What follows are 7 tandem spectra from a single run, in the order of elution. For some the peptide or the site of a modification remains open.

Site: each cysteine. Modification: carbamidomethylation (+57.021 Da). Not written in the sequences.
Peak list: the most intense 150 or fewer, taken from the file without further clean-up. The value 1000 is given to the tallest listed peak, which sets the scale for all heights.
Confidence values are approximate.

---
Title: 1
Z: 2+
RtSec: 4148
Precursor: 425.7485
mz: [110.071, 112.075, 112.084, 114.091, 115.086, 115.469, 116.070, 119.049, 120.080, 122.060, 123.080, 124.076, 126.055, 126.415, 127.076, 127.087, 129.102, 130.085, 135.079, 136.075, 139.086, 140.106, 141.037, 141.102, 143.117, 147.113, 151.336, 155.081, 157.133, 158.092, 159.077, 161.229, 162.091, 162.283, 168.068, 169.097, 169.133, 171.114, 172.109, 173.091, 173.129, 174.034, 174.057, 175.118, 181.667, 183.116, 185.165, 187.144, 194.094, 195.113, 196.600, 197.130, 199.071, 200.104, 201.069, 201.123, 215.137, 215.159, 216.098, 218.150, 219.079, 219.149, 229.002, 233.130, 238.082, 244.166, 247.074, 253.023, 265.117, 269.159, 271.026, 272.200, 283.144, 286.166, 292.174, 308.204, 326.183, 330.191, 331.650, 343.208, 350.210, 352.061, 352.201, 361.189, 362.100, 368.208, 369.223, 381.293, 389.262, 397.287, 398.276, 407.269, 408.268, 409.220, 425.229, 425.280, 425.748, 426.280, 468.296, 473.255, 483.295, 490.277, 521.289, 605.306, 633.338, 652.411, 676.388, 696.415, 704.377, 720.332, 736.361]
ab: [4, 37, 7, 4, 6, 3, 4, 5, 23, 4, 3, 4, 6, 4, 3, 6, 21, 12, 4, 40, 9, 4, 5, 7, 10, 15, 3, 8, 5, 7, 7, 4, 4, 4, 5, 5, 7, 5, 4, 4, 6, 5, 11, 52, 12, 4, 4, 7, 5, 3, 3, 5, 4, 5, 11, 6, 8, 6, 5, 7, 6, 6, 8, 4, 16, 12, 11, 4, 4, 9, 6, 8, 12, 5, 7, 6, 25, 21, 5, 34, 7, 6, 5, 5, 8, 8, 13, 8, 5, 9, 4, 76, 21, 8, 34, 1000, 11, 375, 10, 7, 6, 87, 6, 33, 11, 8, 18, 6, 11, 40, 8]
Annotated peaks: 147.113 is y1 +K; 218.150 is y2 +A; 483.295 is y5 +PPA; 696.415 is y7 +GR; 155.081 is b2 +GP; 368.208 is b4 +GR; 233.130 is b5++ +P; 633.338 is b7 +PA; 704.377 is b8 +A; 129.102 is y1-H2O; 130.085 is y1-NH3; 201.123 is y2-NH3; 194.094 is b3-H2O; 127.087 is a2; 676.388 is a8; 425.748 is prec++
Rank 1: GPGRPPAAK
ID confidence: 0.90
Probable co-eluting peptide: MDDFPAR [z=2] - 175.118 is y1; 247.074 is b2; 343.208 is y3; 362.100 is b3; 490.277 is y4; 605.306 is y5; 720.332 is y6

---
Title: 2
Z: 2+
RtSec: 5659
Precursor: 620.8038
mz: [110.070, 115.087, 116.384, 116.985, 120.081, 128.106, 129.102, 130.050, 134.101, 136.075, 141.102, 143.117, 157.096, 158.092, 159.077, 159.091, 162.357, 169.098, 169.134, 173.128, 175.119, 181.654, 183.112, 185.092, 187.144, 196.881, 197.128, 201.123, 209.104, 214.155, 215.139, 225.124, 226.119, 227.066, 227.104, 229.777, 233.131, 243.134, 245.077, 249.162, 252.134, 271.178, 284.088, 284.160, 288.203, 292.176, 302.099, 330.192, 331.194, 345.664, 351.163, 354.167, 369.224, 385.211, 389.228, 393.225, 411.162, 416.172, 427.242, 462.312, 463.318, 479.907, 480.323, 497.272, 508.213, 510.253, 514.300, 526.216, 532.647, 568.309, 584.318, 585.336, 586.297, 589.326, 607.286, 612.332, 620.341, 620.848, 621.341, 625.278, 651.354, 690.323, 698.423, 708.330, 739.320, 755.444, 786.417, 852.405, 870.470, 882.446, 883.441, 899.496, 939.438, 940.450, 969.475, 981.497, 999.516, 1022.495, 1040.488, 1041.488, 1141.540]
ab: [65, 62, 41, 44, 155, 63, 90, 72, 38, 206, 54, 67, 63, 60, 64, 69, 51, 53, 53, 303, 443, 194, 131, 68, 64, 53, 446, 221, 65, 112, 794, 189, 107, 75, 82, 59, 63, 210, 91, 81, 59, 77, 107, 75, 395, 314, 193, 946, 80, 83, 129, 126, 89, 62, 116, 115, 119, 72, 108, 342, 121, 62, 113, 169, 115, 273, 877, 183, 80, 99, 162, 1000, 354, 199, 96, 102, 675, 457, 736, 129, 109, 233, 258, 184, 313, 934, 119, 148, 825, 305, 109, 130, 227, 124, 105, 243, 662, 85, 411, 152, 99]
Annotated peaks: 175.119 is y1 +R; 510.253 is y4 +MGF; 625.278 is y5 +D; 739.320 is y6 +N; 852.405 is y7 +L; 939.438 is y8 +S; 1040.488 is y9 +T; 1141.540 is y10 +T; 201.123 is b2 +VT; 158.092 is y1-NH3; 183.112 is b2-H2O; 284.160 is b3-H2O; 173.128 is a2; 120.081 is Imm-F; 1041.488 is y9 isotope
Rank 1: VTTSLNDMGFR
ID confidence: 0.99
Probable co-eluting peptide: HASDPVTIASPAQPGEAGR [z=3] - 209.104 is b2; 411.162 is b4; 508.213 is b5; 586.297 is y6; 607.286 is b6; 708.330 is b7; 882.446 is y9; 969.475 is y10

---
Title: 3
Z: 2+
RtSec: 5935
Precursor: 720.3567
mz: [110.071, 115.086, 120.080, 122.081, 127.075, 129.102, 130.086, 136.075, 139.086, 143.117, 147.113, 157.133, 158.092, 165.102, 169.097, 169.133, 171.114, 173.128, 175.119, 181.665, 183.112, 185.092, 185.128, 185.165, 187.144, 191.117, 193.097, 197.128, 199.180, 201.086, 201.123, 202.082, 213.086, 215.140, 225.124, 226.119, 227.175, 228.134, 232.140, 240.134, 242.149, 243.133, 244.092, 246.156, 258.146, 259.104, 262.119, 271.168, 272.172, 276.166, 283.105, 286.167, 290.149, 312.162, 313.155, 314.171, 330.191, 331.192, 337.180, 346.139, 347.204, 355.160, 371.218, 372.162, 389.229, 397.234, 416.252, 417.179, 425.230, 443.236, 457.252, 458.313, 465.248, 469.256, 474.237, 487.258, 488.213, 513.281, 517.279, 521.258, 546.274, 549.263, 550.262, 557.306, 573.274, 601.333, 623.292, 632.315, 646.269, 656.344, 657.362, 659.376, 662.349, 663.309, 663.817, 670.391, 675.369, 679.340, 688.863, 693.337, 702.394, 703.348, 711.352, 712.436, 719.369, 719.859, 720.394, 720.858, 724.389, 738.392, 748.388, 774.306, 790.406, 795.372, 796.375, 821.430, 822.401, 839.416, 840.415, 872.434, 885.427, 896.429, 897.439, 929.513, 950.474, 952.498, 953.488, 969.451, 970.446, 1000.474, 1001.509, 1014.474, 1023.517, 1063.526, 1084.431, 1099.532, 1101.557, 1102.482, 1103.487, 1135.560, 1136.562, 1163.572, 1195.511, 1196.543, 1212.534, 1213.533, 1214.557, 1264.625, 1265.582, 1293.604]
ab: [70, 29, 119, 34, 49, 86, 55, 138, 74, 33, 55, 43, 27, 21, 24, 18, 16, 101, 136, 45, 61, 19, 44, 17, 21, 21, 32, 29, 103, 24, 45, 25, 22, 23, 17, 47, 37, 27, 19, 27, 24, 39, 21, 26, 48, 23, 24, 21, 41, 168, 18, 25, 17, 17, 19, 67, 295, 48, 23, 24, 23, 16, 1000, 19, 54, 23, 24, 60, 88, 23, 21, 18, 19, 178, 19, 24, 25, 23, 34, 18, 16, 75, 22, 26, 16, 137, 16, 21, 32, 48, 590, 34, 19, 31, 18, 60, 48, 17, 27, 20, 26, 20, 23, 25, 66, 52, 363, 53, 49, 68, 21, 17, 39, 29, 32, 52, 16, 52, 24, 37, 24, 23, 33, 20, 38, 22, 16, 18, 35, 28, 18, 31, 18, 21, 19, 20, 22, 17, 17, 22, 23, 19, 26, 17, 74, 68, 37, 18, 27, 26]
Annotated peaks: 175.119 is y1 +R; 246.156 is y2 +A; 724.389 is y7; 839.416 is y8 +D; 952.498 is y9 +L; 1023.517 is y10 +A; 346.139 is b3 +(-17.03)-QSF; 417.179 is b4 +A; 488.213 is b5 +A; 1265.582 is b13; 158.092 is y1-NH3; 822.401 is y8-NH3; 711.352 is prec-H2O++; 110.071 is Imm-H; 120.080 is Imm-F; 840.415 is y8 isotope
Rank 1: (-17.03)-QSFAALDAAAQHAR
ID confidence: 0.75
Other candidates: ILNEMRDQYEK isolated at M+1 (0.05)
More than one sequence is compatible with the scan.

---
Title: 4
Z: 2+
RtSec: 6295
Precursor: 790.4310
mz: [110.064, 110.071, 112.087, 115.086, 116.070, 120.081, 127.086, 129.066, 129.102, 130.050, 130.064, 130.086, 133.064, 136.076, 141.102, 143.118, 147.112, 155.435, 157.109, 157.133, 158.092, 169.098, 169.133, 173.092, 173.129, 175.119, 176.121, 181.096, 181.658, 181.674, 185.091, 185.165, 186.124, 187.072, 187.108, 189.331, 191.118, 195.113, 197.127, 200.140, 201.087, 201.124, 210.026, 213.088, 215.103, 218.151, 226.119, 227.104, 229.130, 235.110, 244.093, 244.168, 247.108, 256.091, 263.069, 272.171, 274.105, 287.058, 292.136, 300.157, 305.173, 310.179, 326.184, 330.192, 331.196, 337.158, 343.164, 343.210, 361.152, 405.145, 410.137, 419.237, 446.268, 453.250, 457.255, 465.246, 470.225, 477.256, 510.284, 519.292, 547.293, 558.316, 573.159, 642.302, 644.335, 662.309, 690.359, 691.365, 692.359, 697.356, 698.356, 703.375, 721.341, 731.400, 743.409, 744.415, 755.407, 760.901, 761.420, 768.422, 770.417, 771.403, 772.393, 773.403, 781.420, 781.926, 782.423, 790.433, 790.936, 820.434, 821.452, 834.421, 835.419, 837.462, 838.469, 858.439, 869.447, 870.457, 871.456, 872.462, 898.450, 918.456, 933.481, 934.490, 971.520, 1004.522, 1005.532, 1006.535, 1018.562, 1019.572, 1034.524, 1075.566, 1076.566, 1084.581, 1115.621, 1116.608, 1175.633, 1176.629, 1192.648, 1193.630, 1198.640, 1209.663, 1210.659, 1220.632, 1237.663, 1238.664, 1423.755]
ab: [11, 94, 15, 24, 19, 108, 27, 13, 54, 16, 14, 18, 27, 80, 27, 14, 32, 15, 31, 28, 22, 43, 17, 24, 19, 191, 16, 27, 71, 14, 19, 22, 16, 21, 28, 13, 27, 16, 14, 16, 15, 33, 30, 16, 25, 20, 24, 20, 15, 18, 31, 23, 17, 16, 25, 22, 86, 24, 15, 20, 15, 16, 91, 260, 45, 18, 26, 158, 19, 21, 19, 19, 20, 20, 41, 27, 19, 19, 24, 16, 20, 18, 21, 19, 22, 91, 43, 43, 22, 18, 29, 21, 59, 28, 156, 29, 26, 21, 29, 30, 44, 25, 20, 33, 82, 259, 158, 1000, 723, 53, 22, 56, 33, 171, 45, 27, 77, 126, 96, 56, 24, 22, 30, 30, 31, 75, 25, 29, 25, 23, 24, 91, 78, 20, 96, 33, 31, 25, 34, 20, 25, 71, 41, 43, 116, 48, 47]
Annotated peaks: 175.119 is y1 +R; 343.210 is y3 +PA; 644.335 is y6 +TAE; 743.409 is y7 +V; 858.439 is y8 +D; 971.520 is y9 +L; 1084.581 is y10 +L; 1198.640 is y11 +N; 1423.755 is y13 +PQ; 837.462 is b7; 419.237 is b7++; 519.292 is b9++ +VT; 1237.663 is b11 +AE; 703.375 is b13++ +PA; 157.109 is y1-H2O; 158.092 is y1-NH3; 229.130 is y2-NH3; 326.184 is y3-NH3; 477.256 is y9-H2O++; 820.434 is b7-NH3; 510.284 is b9-H2O++; 1220.632 is b11-NH3; 1209.663 is a11; 781.420 is prec-H2O++; 781.926 is prec-NH3++; 790.433 is prec++; 453.250 is internal PQNL; 112.087 is Imm-R-NH3; 176.121 is y1 isotope; 744.415 is y7 isotope; 782.423 is prec-NH3++ isotope; 790.936 is prec++ isotope; 838.469 is b7 isotope; 1210.659 is a11 isotope; 1238.664 is b11 isotope
Rank 1: RPQNLLDVTAEPAR
ID confidence: 0.99

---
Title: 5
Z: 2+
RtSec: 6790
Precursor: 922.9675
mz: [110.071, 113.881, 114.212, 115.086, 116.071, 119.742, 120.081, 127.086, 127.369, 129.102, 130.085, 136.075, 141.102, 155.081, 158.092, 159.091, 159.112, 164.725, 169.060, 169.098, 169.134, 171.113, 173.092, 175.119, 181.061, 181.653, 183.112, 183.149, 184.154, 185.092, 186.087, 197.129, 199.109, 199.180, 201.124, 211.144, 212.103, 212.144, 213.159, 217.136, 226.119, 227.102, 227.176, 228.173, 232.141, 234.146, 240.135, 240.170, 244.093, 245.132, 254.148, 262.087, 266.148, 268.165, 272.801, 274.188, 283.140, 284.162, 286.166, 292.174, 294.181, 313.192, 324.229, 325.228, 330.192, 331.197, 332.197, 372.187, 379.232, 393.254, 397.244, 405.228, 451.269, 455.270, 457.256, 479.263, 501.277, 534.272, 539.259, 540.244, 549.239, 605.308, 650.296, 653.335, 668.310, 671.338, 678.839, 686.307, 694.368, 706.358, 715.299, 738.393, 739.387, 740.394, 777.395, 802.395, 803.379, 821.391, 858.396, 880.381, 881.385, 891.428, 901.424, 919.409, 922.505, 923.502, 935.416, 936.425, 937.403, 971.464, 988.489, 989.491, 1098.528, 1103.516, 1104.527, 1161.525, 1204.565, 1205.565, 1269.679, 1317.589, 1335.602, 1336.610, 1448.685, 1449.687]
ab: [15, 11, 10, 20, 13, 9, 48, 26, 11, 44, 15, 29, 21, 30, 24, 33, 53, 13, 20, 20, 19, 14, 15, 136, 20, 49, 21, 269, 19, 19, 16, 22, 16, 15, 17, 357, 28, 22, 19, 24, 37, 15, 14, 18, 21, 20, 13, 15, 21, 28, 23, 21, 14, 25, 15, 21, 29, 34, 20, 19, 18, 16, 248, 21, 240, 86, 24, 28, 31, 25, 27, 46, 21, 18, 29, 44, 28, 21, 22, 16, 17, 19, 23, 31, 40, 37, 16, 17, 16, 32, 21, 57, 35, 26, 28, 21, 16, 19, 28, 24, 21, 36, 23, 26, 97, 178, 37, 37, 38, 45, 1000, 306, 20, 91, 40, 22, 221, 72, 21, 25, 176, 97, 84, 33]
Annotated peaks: 175.119 is y1 +R; 274.188 is y2 +V; 405.228 is y3 +M; 534.272 is y4 +E; 605.308 is y5 +A; 706.358 is y6 +T; 777.395 is y7 +A; 891.428 is y8 +N; 988.489 is y9 +P; 1103.516 is y10 +D; 1204.565 is y11 +T; 1335.602 is y12 +M; 668.310 is y12++; 1448.685 is y13 +L; 284.162 is b3 +SVP; 397.244 is b4 +L; 158.092 is y1-NH3; 971.464 is y9-NH3; 1317.589 is y12-H2O; 169.098 is b2-H2O; 266.148 is b3-H2O; 379.232 is b4-H2O; 159.112 is a2; 155.081 is internal AT-H2O; 169.134 is internal VP-CO; 173.092 is internal AT; 183.149 is internal PL-CO; 186.087 is internal NA; 197.129 is internal VP; 199.180 is internal LL-CO; 211.144 is internal PL; 212.103 is internal PN; 217.136 is internal LM-CO; 227.176 is internal LL; 245.132 is internal LM; 283.140 is internal PNA; 324.229 is internal PLL; 455.270 is internal PLLM; 184.154 is internal PL-CO isotope; 325.228 is internal PLL isotope; 989.491 is y9 isotope; 1104.527 is y10 isotope; 1205.565 is y11 isotope; 1336.610 is y12 isotope; 1449.687 is y13 isotope
Rank 1: SVPLLMTDPNATAEMVR
ID confidence: 0.99

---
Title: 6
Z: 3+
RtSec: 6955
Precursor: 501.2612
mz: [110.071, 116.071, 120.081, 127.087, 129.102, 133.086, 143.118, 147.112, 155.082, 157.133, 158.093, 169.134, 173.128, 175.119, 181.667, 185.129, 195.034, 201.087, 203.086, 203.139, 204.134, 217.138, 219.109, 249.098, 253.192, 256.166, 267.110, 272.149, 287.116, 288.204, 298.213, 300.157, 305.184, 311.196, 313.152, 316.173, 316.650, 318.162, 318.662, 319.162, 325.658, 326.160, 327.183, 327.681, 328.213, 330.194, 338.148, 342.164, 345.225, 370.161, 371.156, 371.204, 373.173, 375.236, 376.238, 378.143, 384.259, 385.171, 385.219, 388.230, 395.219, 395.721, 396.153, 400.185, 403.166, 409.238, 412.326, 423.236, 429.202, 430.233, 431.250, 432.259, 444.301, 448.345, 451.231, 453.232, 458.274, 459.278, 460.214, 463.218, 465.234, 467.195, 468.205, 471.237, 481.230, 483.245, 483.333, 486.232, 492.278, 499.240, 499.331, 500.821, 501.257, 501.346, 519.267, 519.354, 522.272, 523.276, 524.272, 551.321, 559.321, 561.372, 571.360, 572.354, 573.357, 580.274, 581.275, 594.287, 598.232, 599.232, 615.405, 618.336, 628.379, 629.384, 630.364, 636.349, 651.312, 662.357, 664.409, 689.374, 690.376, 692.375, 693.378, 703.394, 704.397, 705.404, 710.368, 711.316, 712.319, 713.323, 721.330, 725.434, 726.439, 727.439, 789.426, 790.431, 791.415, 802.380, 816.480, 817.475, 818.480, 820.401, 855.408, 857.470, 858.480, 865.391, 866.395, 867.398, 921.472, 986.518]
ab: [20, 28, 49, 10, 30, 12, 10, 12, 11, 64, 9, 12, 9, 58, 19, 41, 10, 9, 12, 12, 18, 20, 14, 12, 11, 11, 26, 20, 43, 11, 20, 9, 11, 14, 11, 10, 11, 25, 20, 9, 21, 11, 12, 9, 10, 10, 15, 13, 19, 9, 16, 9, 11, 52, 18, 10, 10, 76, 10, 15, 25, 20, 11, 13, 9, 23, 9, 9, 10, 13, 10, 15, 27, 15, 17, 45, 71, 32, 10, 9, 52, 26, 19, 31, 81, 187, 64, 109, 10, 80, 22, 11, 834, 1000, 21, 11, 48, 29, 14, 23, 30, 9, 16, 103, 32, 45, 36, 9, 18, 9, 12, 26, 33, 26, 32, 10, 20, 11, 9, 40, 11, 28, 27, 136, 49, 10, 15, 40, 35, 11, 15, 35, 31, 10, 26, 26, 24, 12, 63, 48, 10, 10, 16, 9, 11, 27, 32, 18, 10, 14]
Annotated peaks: 175.119 is y1 +R; 288.204 is y2 +L; 345.225 is y3 +G; 444.301 is y4 +V; 559.321 is y5 +D; 630.364 is y6 +A; 858.480 is y8 +DL; 986.518 is y9 +Q; 203.086 is b2 +AM; 403.166 is b4 +AE; 158.093 is y1-NH3; 725.434 is y7-H2O; 855.408 is b8-NH3; 726.439 is y7-H2O isotope; 727.439 is y7-H2O 2nd isotope
Rank 1: AMAELQDLADVGLR
ID confidence: 0.90
Probable co-eluting peptide: IAEHEMPGLM(+15.99)SLR [z=3] - 185.129 is b2; 375.236 is y3; 451.231 is b4; 522.272 is y4; 580.274 is b5; 692.375 is y6; 711.316 is b6; 865.391 is b8

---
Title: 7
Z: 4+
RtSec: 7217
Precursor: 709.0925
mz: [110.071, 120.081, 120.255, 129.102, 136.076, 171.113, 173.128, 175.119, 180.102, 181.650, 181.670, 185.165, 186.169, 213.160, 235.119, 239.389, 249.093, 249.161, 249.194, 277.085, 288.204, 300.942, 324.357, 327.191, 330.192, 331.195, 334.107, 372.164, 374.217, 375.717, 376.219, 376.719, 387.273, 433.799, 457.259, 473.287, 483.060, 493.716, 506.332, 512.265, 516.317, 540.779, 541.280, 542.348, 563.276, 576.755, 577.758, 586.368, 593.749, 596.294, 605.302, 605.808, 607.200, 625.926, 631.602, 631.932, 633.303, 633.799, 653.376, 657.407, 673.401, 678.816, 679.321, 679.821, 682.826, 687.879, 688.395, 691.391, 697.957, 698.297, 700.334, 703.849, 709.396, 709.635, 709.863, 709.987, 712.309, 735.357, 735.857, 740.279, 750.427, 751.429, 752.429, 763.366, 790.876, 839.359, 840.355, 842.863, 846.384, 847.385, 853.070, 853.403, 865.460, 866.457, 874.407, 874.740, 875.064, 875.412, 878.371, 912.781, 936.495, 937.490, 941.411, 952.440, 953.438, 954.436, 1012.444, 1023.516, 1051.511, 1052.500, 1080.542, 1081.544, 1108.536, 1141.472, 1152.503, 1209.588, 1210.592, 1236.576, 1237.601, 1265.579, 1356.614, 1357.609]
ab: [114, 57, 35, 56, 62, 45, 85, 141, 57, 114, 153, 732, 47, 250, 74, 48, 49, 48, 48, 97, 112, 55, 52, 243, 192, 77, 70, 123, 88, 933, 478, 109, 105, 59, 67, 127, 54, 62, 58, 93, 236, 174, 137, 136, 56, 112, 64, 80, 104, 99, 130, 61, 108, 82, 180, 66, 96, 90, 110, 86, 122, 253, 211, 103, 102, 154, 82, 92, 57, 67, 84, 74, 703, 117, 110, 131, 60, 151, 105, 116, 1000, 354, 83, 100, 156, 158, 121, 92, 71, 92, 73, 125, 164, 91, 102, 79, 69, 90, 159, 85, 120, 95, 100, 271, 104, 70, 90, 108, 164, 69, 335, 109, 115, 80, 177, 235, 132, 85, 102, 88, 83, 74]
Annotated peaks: 175.119 is y1 +R; 288.204 is y2 +L; 387.273 is y3 +V; 516.317 is y4 +E; 653.376 is y5 +H; 327.191 is y5++; 750.427 is y6 +P; 375.717 is y6++; 865.460 is y7 +D; 936.495 is y8 +A; 1023.516 is y9 +S; 512.265 is y9++; 1080.542 is y10 +G; 540.779 is y10++; 1209.588 is y11 +E; 605.302 is y11++; 1356.614 is y12 +M(+15.99); 678.816 is y12++; 735.357 is y13++ +L; 874.407 is y24+++; 213.160 is b2 +VL; 952.440 is b9; 1051.511 is b10 +V; 1108.536 is b11 +G; 1236.576 is b12 +Q; 682.826 is b13++ +Q; 596.294 is y11-H2O++; 790.876 is y14-NH3++; 185.165 is a2; 235.119 is internal PH; 249.093 is internal M(+15.99)E-CO; 277.085 is internal M(+15.99)E; 334.107 is internal M(+15.99)EG; 110.071 is Imm-H; 186.169 is a2 isotope; 376.219 is y6++ isotope; 376.719 is y6++ 2nd isotope; 541.280 is y10++ isotope; 605.808 is y11++ isotope; 679.321 is y12++ isotope; 679.821 is y12++ 2nd isotope; 735.857 is y13++ isotope; 751.429 is y6 isotope; 752.429 is y6 2nd isotope; 866.457 is y7 isotope; 874.740 is y24+++ isotope; 953.438 is b9 isotope; 954.436 is b9 2nd isotope; 1081.544 is y10 isotope; 1210.592 is y11 isotope; 1357.609 is y12 isotope
Rank 1: VLSDGDHVEVGQQLM(+15.99)EGSADPHEVLR
ID confidence: 0.99

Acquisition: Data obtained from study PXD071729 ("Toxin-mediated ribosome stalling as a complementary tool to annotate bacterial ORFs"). Sample source (organism): Mycobacterium tuberculosis H37Rv. Digestion enzyme: trypsin. MS/MS acquired on Orbitrap Eclipse.